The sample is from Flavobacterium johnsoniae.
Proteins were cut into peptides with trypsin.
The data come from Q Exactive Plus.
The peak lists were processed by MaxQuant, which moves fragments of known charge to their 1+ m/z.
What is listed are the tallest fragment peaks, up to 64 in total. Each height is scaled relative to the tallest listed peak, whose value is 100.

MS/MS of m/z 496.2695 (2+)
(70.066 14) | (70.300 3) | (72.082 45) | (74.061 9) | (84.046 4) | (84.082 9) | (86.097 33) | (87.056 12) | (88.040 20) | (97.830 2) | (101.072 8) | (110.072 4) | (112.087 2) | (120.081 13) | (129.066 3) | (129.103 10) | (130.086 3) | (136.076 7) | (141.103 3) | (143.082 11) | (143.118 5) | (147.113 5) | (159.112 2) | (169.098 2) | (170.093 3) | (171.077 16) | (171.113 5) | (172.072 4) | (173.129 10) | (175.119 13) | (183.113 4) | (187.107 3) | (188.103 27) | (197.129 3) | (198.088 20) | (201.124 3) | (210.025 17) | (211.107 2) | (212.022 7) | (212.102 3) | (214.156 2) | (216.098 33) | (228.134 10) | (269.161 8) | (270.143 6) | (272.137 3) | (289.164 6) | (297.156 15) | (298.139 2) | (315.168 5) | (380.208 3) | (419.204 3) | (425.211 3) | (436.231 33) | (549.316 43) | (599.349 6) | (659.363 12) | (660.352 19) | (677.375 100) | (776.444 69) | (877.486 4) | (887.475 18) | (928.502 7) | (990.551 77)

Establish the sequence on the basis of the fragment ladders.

The precursor at m/z 496.2695 with charge 2+ has a neutral mass of 990.524 Da.

y ladder, read from the C-terminal end, beginning with water plus a proton (19.018):
y1 175.119: +156.101 = R
y2 289.164: +114.045 = N
y3 436.231: +147.067 = F
y4 549.316: +113.085 = L/I
y5 677.375: +128.059 = Q
y6 776.444: +99.069 = V
y7 877.486: +101.042 = T
End of the y ladder to MH+: 114.05 = N

b series, read from the N-terminus, starting from a proton (1.007):
b2 216.098: +215.091 = perhaps N + T, or Q + S (order unknown)
b3 315.168: +99.070 = V

The matched peptide reads NTVQIFNR and has a calculated mass of 990.525 Da. The mass differences alone cannot distinguish L from I.

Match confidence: 0.99
Labelled peaks: imm. V = 72.08 | imm. T = 74.06 | imm. Q-NH3 = 84.05 | imm. L/I = 86.10 | a1 = 87.06 | imm. Q = 101.07 | imm. R-NH3 = 112.09 | imm. F = 120.08 | TV-CO internal = 173.13 | y1 = 175.12 | TV-H2O internal = 183.11 | a2 = 188.10 | b2-H2O = 198.09 | TV internal = 201.12 | b2 = 216.10 | VQ internal = 228.13 | y2-NH3 = 272.14 | y2 = 289.16 | b3-H2O = 297.16 | b3-NH3 = 298.14 | b3 = 315.17 | y6-NH3++ = 380.21 | y3-NH3 = 419.20 | b4-H2O = 425.21 | y3 = 436.23 | y4 = 549.32 | y5-NH3 = 660.35 | y5 = 677.38 | y6 = 776.44 | y7 = 877.49